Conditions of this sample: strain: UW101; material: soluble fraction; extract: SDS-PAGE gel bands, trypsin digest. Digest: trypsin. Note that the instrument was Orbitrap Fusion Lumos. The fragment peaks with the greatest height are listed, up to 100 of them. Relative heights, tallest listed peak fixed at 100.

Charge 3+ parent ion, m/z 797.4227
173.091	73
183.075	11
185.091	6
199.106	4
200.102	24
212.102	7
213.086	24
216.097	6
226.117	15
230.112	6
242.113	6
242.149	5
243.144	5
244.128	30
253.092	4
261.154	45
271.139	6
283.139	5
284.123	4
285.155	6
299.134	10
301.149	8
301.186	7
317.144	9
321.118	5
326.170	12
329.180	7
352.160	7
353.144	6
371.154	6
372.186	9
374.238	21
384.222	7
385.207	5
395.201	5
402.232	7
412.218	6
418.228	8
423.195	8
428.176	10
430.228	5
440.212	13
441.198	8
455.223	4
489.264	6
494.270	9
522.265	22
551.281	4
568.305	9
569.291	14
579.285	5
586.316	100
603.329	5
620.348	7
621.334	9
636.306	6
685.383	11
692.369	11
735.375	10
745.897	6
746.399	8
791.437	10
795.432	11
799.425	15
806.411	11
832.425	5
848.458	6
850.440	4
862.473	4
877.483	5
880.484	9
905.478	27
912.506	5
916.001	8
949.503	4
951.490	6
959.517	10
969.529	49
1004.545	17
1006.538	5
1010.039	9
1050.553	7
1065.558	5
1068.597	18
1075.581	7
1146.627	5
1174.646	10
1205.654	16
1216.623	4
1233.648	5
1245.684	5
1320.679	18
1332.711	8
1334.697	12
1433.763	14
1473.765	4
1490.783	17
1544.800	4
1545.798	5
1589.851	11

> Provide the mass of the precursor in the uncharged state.
M = (m/z − 1.00728) × 3 = 2389.246 Da.

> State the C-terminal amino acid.
K = lysine.

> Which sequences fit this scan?
- TAAQTSAGIVGIDHVGINVPDLNK, firm, 99%

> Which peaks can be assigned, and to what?
b2 173.091
int PD-CO 185.091
int AQ 200.102
int QT-H2O 212.102
int PD 213.086
int SAG 216.097
b3-H2O 226.117
int QT 230.112
int AGI 242.149
y2-H2O 243.144
b3 244.128
int DH 253.092
y2 261.154
int AAQ 271.139
int AQT-H2O 283.139
int GIN 285.155
int QTS-H2O 299.134
int AQT 301.149
int QTS 317.144
int PDL 326.170
int SAGI 329.180
int DHV 352.160
b4 372.186
y3 374.238
int VGIN 384.222
int VGID 385.207
int GIDH 423.195
int PDLN 440.212
b5-H2O 455.223
y4 489.264
y5-H2O 568.305
y5-NH3 569.291
y5 586.316
y11++ 603.329
y6 685.383
y14++ 745.897
y14++ isotope 746.399
y15++ 795.432
y7 799.425
y17++ 880.484
y8 912.506
y18++ 916.001
y19++ 959.517
y9 969.529
y20++ 1010.039
b22++ 1065.558
y10 1068.597
y11 1205.654
y12 1320.679
y13 1433.763
y14-NH3 1473.765
y14 1490.783
y15 1589.851

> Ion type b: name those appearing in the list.
b2, b3, b4 and b22.

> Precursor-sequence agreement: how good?
Error -5.8 ppm vs. calculated m/z 797.4273.

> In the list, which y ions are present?
y2, y3, y4, y5, y6, y7, y8, y9, y10, y11, y12, y13, y14, y15, y17, y18, y19 and y20.